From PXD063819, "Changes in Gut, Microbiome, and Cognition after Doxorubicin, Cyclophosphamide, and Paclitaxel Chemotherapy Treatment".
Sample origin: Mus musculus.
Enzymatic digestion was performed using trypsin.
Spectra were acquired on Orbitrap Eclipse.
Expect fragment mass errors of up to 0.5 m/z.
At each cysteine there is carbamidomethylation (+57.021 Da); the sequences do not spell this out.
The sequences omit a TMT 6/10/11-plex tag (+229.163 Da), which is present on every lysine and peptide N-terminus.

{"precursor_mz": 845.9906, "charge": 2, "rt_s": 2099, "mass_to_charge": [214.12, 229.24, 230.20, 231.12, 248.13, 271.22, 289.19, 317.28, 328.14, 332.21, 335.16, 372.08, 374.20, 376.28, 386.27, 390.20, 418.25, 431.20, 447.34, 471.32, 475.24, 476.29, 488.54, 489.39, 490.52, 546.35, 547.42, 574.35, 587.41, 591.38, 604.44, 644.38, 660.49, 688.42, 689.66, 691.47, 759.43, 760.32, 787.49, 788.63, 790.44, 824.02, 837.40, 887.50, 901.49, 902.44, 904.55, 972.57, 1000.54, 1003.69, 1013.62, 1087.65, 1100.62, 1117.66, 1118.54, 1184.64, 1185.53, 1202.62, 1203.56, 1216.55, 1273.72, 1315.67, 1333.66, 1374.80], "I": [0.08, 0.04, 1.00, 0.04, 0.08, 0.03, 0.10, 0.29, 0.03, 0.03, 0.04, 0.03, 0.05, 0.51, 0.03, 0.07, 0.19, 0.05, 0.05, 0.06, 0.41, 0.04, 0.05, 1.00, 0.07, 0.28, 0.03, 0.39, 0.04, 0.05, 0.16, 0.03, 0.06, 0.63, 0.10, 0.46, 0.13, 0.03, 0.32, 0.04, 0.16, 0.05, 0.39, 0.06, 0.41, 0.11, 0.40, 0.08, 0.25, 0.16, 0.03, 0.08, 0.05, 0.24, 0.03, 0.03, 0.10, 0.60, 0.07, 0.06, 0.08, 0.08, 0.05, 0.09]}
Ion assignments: y1 +K (376.28), y2 +L (489.39), y3 +D (604.44), y4 +S (691.47), y5 +V (790.44), y6 +N (904.55), y7 +V (1003.69), y8 +N (1117.66), y10 +GV (1273.72), y11 +T (1374.80), b1 +S (317.28), b2 +T (418.25), b3 +G (475.24), b4 +V (574.35), b5 +N (688.42), b6 +V (787.49), b7 +N (901.49), b8 +V (1000.54), b9 +S (1087.65), b10 +D (1202.62), b11 +L (1315.67), y2-18 (471.32), y3-17 (587.41), y6-17 (887.50), y8-17 (1100.62), b10-18 (1184.64), b10-17 (1185.53), a1 (289.19), a2 (390.20), a3 (447.34), a4 (546.35), a5 (660.49), a6 (759.43), a8 (972.57), precursor-18^2+ (837.40), b3 isotope (476.29), y2 isotope (490.52), b6 isotope (788.63), b7 isotope (902.44), y8 isotope (1118.54), b10 isotope (1203.56)
Top hit: STGVNVNVSDLK (99%)
Modifications: only the fixed ones; Mass error: -0.0 ppm; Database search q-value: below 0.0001; Taxon: Mus musculus; Neutral mass: 1689.967 Da; Order not shown by the fragments: none